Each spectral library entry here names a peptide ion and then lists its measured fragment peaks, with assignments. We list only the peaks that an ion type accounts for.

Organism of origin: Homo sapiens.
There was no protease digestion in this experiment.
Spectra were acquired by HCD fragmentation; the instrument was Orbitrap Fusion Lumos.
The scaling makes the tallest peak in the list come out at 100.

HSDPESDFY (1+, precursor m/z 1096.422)
110.071:53 = immonium H
120.081:14 = immonium F
185.092:6 = internal-DP-CO
197.103:7 = a(2)
199.108:12 = internal-PE-CO
213.087:8 = internal-DP
225.098:50 = b(2)
227.102:32 = internal-PE
296.124:9 = internal-PES-H2O
300.119:4 = internal-SDP
314.134:26 = internal-PES
329.150:10 = y(2)
340.125:100 = b(3)
342.129:20 = internal-DPE
350.134:9 = internal-SDF
429.161:88 = internal-SDPE
437.178:5 = b(4)
531.209:7 = y(4)
538.224:10 = a(5)
566.222:25 = b(5)
576.230:25 = internal-PESDF
635.243:14 = b(6)-H2O
653.255:11 = b(6)
739.293:16 = y(6)-H2O
750.268:23 = b(7)-H2O
757.304:64 = y(6)
768.280:58 = b(7)
872.332:8 = y(7)
887.352:21 = a(8)
897.340:10 = b(8)-H2O
915.347:26 = b(8)
1078.411:24 = prec-H2O
Reliability: 99%

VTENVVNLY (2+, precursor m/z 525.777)
136.076:58 = immonium Y
173.129:13 = a(2)
182.081:100 = y(1)
183.113:13 = b(2)-H2O
200.139:28 = internal-NL-CO
201.123:14 = b(2)
214.119:27 = internal-NV
228.134:21 = internal-NL
231.098:10 = internal-TE
244.093:7 = internal-EN
295.165:31 = y(2)
313.187:12 = internal-NVV
325.150:6 = internal-ENV-H2O
327.203:12 = internal-VNL
343.161:11 = internal-ENV
345.140:14 = internal-TEN
392.182:10 = y(3)-NH3
416.214:9 = a(4)
426.198:10 = b(4)-H2O
444.209:45 = b(4)
515.283:19 = a(5)
543.278:73 = b(5)
624.336:9 = b(6)-H2O
625.320:10 = b(6)-NH3
642.346:22 = b(6)
738.379:6 = b(7)-H2O
739.363:20 = b(7)-NH3
756.390:33 = b(7)
852.449:7 = b(8)-NH3
869.473:20 = b(8)
Reliability: 99%

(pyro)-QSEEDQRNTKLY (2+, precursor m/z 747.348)
136.076:5 = immonium Y
171.076:6 = a(2)
182.081:8 = y(1)
199.071:6 = b(2)
230.150:9 = internal-TK
241.082:7 = internal-EE-H2O
259.093:7 = internal-EE
295.165:22 = y(2)
310.103:9 = b(3)-H2O
328.114:8 = b(3)
423.259:7 = y(3)
439.146:4 = b(4)-H2O
457.157:6 = b(4)
461.759:14 = y(7)(2+)
500.257:3 = internal-QRNT
500.294:7 = internal-RNTK
519.273:3 = y(8)(2+)
536.220:9 = b(9)(2+)
572.184:5 = b(5)
583.794:3 = y(9)(2+)
591.262:10 = b(10)-H2O(2+)
591.757:20 = b(10)-NH3(2+)
647.805:46 = b(11)-H2O(2+)
656.810:100 = b(11)(2+)
738.343:10 = prec-H2O(2+)
738.835:13 = prec-NH3(2+)
794.453:3 = y(6)
856.340:11 = b(7)
922.511:5 = y(7)
970.387:24 = b(8)
1037.540:6 = y(8)
1043.435:18 = a(9)
1053.423:15 = b(9)-H2O
1071.433:66 = b(9)
1181.522:4 = b(10)-H2O
1182.506:6 = b(10)-NH3
1199.527:57 = b(10)
Reliability: 99%

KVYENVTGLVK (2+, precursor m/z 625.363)
129.102:82 = y(1)-H2O
130.086:7 = y(1)-NH3
136.076:11 = immonium Y
147.113:16 = y(1)
201.124:4 = internal-VT
211.144:3 = b(2)-NH3
228.170:12 = b(2)
246.182:9 = y(2)
293.113:4 = internal-YE
359.264:4 = y(3)
391.234:7 = b(3)
416.287:9 = y(4)
517.335:8 = y(5)
616.404:5 = y(6)
616.850:16 = prec-NH3(2+)
634.325:3 = b(5)
730.444:13 = y(7)
733.392:4 = b(6)
859.491:21 = y(8)
891.456:11 = b(8)
1004.544:21 = b(9)
1005.535:12 = y(9)-NH3
1022.552:100 = y(9)
1103.611:8 = b(10)
1104.590:3 = y(10)-NH3
1121.620:31 = y(10)
Reliability: 99%

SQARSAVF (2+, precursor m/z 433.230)
120.081:73 = immonium F
166.086:88 = y(1)
199.072:4 = b(2)-NH3
216.098:13 = b(2)
265.155:5 = y(2)
292.152:3 = b(6)-H2O(2+)
301.156:6 = b(6)(2+)
386.215:3 = internal-ARSA
443.236:8 = b(4)
502.274:3 = a(5)
530.267:12 = b(5)
573.310:33 = a(6)
584.281:6 = b(6)-NH3
601.306:100 = b(6)
650.363:62 = y(6)
672.379:77 = a(7)
683.350:3 = b(7)-NH3
700.374:83 = b(7)
761.394:6 = y(7)-NH3
Reliability: 98%

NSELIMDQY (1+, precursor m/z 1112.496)
199.180:7 = internal-LI-CO
202.082:75 = b(2)
217.082:8 = internal-SE
227.175:7 = internal-LI
243.134:10 = internal-EL
244.092:13 = internal-DQ
247.075:6 = internal-MD
292.129:9 = y(2)-H2O
310.140:10 = y(2)
312.155:12 = internal-SEL-H2O
330.166:19 = internal-SEL
331.125:97 = b(3)
360.160:11 = internal-IMD
375.133:7 = internal-MDQ
416.214:9 = a(4)
426.198:28 = b(4)-H2O
427.182:21 = b(4)-NH3
444.208:100 = b(4)
529.301:9 = a(5)
539.282:8 = b(5)-H2O
540.268:7 = b(5)-NH3
557.294:19 = b(5)
Reliability: 99%